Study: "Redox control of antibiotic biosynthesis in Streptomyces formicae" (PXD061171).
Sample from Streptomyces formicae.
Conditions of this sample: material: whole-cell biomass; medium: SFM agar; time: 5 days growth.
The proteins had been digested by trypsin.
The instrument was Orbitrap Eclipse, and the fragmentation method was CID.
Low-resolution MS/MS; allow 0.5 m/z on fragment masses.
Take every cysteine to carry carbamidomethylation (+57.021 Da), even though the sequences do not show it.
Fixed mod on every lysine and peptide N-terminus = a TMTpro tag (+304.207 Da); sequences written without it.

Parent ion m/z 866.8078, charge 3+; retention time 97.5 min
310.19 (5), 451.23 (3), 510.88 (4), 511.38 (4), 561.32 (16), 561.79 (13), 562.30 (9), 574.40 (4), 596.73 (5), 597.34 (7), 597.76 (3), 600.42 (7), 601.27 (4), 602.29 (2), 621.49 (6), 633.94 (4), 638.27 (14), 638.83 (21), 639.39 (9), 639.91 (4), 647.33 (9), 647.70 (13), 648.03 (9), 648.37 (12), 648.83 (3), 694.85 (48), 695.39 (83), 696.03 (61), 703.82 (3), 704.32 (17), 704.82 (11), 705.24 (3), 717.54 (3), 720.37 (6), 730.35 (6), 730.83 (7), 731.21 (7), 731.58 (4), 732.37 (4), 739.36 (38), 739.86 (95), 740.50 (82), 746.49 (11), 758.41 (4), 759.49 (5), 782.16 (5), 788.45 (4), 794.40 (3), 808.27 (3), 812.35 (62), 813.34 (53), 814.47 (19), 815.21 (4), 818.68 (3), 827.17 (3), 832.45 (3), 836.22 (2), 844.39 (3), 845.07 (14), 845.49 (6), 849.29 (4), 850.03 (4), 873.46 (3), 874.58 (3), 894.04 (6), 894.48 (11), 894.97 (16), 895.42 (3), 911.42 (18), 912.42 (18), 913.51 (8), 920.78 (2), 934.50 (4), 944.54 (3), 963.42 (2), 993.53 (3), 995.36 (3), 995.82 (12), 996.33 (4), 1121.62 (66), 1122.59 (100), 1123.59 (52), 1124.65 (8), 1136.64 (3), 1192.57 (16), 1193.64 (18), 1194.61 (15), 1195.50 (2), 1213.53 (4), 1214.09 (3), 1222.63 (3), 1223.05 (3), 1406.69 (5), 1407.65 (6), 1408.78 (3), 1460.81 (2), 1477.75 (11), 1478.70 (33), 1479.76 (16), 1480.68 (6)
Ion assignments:
739.86 → b12++
740.50 → b5-H2O+
1121.62 → y10+
812.35 → y7+
694.85 → b11-H2O++ or y13-H2O++
912.42 → y17-NH3++ or y17-H2O++
911.42 → y8+
704.32 → y13++ or b11++
1192.57 → y11+ or b9+
561.32 → y10++
1477.75 → b12+
647.33 → b10++
600.42 → y5+
894.04 → b15++
758.41 → b5+
574.40 → b3+
873.46 → b6+
794.40 → y7-H2O+
Proposed peptides:
1. AVVALDFDGTLAPIVPDPEQAR (probable, 90%)
Modifications: only the fixed ones; Molecular formula: C111[13C]7H189N27[15N]2O36; Calculated monoisotopic mass: 2597.4026 Da; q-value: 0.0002; From protein: Trehalose 6-phosphate phosphatase (KY5_3677c, A0A291QB58); Residues whose order the peaks leave open: A1-V3, A4-L5, F7-T10, L11-A12, P13-I14, P16-D17, P18-R22